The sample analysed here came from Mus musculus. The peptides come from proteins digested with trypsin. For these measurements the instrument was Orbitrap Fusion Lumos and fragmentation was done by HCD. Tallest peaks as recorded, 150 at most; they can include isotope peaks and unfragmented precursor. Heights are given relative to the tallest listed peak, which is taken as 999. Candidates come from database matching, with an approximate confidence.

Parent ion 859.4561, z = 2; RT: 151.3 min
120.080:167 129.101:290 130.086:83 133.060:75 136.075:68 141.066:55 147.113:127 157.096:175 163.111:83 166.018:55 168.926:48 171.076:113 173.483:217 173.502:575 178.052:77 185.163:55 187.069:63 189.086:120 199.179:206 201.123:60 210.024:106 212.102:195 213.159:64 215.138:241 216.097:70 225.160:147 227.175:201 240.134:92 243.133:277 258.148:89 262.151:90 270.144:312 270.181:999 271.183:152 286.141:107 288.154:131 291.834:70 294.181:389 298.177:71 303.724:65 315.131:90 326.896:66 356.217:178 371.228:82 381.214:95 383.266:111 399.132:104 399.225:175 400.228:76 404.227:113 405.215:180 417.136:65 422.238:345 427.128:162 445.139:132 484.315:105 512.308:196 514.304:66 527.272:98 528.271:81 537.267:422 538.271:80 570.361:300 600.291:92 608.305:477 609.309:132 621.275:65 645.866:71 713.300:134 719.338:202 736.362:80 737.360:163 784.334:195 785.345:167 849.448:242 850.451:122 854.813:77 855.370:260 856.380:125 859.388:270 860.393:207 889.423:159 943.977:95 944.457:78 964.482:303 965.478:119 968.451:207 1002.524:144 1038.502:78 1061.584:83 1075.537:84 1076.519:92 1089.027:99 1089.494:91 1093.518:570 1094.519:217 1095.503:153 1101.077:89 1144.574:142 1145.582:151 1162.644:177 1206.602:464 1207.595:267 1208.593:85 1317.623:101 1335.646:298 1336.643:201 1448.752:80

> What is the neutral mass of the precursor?
Computed: 1716.898 Da. Method: (m/z − 1.00728) × 2.

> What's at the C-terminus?
K = lysine.

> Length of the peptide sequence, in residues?
A total of 15 residues.

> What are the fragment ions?
b3 at 270.181, y9 at 1093.518, y5 at 608.305, y10 at 1206.602, y4 at 537.267, y2 at 294.181, y3 at 422.238, y8 at 964.482, y11 at 1335.646, a2 at 129.101, internal LE at 243.133, y10 iso1 at 1207.595, y7 at 849.448, internal LE-CO at 215.138, y9 iso1 at 1094.519, internal LL-CO at 199.179, y6-NH3 at 719.338, internal LL at 227.175, y11 iso1 at 1336.643, b5 at 512.308, y3-NH3 at 405.215, internal LLE at 356.217, b2 at 157.096, immonium F at 120.080, b3 iso1 at 271.183, y5 iso1 at 609.309, y1 at 147.113, y7 iso1 at 850.451, y8 iso1 at 965.478, y3-H2O at 404.227, b4 at 383.266, a5 at 484.315, y11-H2O at 1317.623, internal QAN[Deamidated] at 315.131, y10 iso2 at 1208.593, y1-NH3 at 130.086, y6 at 736.362, y4 iso1 at 538.271, internal VL at 213.159

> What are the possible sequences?
GVLLEIEDLQAN[Deamidated]QFK (prob. 0.99)